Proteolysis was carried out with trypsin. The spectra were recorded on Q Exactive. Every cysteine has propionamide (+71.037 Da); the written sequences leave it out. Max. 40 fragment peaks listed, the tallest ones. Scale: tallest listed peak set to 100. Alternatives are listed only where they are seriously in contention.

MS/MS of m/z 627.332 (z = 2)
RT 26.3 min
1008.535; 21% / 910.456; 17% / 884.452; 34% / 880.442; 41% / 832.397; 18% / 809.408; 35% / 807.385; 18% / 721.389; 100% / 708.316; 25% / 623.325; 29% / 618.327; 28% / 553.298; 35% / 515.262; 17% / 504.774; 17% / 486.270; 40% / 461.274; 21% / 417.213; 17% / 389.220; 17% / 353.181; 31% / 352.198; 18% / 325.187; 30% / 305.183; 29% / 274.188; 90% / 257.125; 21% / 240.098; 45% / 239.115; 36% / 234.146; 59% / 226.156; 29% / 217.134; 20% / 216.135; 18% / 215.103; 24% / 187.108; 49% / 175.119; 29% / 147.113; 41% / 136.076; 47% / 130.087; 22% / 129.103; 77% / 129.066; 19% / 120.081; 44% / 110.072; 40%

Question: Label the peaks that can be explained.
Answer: 147.113 [y1+ +K] | 234.146 [y2+ +S] | 305.183 [y3+ +A] | 461.274 [y5+ +GV] | 721.389 [y7+ +PY] | 884.452 [y8+ +Y] | 257.125 [b2+ +QQ] | 129.103 [y1-H2O+] | 130.087 [y1-NH3+] | 216.135 [y2-H2O+] | 239.115 [b2-H2O+] | 240.098 [b2-NH3+] | 352.198 [b3-H2O+] | 353.181 [b3-NH3+] | 515.262 [b4-H2O+] | 832.397 [b7-H2O+] | 618.327 [parent-H2O++] | 417.213 [int PYGV] | 136.076 [imm(Y)]

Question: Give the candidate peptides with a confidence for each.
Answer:
#1 QQIYPYGVASK	confident
Likely co-fragmented peptide: DVETWHPDVR (2+), giving 175.119 [y1+] | 215.103 [b2+] | 274.188 [y2+] | 486.270 [y4+] | 623.325 [y5+] | 809.408 [y6+] | 910.456 [y7+]